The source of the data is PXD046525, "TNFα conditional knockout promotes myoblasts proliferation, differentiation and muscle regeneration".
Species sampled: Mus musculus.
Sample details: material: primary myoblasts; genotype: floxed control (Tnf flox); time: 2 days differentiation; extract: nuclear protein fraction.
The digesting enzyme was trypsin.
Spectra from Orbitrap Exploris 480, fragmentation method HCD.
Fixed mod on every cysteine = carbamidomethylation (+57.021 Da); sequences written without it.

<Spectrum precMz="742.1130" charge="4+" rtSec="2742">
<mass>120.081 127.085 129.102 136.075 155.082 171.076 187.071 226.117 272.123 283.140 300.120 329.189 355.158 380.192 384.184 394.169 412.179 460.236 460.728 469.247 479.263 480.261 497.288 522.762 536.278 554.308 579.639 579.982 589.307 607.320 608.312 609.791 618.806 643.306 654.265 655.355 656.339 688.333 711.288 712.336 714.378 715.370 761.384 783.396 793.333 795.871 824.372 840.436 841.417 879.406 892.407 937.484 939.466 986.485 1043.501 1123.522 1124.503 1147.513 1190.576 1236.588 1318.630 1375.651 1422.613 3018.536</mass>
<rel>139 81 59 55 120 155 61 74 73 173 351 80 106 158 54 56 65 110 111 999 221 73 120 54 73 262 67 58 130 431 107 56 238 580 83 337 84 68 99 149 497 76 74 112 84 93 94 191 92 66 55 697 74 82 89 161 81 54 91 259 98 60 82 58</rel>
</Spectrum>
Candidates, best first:
* GPPGAVGAPGPQGFQGPAGEP[Oxidation]GEPGQTGPAGPR 70%
Precursor neutral mass: 2964.423 Da
Explained peaks:
120.081,immonium F
127.085,a2
155.082,b2
171.076,int(P[Oxidation]G)
187.071,int(GE)
226.117,int(PQ)
283.140,int(GPQ)
300.120,int(GEP[Oxidation])
329.189,y3
355.158,int(PAGE)
380.192,b5
384.184,int(PGQT)
412.179,int(EPGQ)
460.236,y10-H2O++
460.728,y10-NH3++
469.247,y10++
479.263,b6
480.261,y5-NH3
497.288,y5
536.278,b7
554.308,y6
589.307,b8-H2O
607.320,b8
609.791,y13-H2O++
618.806,y13++
655.355,y7
761.384,b10
783.396,y8
795.871,y17++
840.436,y9
879.406,y19-H2O++
937.484,y10
1190.576,b14
1236.588,y13
1318.630,b15
1375.651,b16